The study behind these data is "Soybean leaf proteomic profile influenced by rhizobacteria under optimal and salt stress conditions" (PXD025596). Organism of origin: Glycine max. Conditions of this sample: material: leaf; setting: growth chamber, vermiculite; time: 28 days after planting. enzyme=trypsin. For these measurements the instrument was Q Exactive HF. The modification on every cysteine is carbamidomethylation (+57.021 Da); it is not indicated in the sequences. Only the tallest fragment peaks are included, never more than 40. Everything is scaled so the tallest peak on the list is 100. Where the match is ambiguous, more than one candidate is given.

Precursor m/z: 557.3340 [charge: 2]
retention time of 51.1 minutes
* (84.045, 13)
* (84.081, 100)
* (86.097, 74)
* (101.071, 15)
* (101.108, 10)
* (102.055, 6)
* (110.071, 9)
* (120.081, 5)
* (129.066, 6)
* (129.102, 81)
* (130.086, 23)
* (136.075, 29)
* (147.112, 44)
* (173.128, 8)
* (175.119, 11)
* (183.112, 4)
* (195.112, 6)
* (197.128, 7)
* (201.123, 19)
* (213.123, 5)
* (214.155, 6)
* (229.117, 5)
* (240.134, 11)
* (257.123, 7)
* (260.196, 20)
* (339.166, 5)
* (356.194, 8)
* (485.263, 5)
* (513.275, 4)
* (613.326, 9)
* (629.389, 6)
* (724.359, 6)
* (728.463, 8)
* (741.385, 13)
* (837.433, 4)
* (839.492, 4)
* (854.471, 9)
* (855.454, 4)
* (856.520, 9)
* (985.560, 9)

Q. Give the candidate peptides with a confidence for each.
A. KEQVQQIIK
Conf.: near certain

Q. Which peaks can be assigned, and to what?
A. imm. E-H2O at 84.045, imm. K-NH3 at 84.081, imm. L/I at 86.097, imm. Q at 101.071, a1 at 101.108, imm. E at 102.055, y1-H2O at 129.102, y1-NH3 at 130.086, y1 at 147.112, b2-H2O at 240.134, int(QQ) at 257.123, y2 at 260.196, b4 at 485.263, b5 at 613.326, y5 at 629.389, b6-NH3 at 724.359, y6 at 728.463, b6 at 741.385, b7-NH3 at 837.433, y7-NH3 at 839.492, b7 at 854.471, y7 at 856.520, y8 at 985.560

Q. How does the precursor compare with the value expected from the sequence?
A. The expected m/z is 557.3350, making the error -1.7 ppm.

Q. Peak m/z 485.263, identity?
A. Ion b4 is the peak at m/z 485.263: the first 4 residues (KEQV), charge 1+.